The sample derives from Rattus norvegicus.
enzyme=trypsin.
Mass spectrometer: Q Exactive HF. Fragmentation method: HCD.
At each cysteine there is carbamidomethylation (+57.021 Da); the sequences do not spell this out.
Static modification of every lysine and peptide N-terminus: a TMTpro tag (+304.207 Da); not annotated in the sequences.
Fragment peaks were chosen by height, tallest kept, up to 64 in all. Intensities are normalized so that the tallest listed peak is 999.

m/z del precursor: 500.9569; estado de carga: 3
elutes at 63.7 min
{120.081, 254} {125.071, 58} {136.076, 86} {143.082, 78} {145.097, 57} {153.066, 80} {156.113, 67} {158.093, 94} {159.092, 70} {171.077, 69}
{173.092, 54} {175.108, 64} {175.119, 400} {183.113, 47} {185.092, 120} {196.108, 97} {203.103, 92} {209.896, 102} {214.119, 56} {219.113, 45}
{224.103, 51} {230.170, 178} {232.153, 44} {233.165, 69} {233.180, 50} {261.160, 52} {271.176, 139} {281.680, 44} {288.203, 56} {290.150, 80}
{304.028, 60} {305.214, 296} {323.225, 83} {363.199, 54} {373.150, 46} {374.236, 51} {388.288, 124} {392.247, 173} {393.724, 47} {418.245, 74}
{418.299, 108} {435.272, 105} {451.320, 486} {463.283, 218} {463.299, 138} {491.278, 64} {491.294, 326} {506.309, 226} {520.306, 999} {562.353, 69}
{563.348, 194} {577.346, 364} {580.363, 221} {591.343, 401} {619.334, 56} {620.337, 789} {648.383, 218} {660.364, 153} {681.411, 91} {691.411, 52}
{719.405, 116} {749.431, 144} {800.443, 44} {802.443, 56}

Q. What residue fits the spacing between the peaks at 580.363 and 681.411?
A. The difference is 101.048, which corresponds to threonine (T), residue mass 101.048.

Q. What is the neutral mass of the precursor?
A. Result 1499.849 Da; calc: (m/z − 1.00728) × 3.

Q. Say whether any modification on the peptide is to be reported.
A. No, there is none to report.

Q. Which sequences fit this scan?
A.
- WEVTTEK, probability 0.99

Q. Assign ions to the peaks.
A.
- y1, 451.320
- y2, 580.363
- y3, 681.411
- b1, 491.294
- b2, 620.337
- b3, 719.405
- y2-H2O, 562.353
- y2-H2O²⁺, 281.680
- b4-H2O, 802.443
- a1, 463.299
- a3, 691.411
- imm. W, 159.092
- whole tag, 305.214
Likely also present: SAGACTAAAFLR, charge 3, m/z 500.60; its peaks: y1 175.119, y2 288.203, y3 435.272, b2 463.283, y4 506.309, b3 520.306, y5 577.346, b4 591.343, y6 648.383, y7 749.431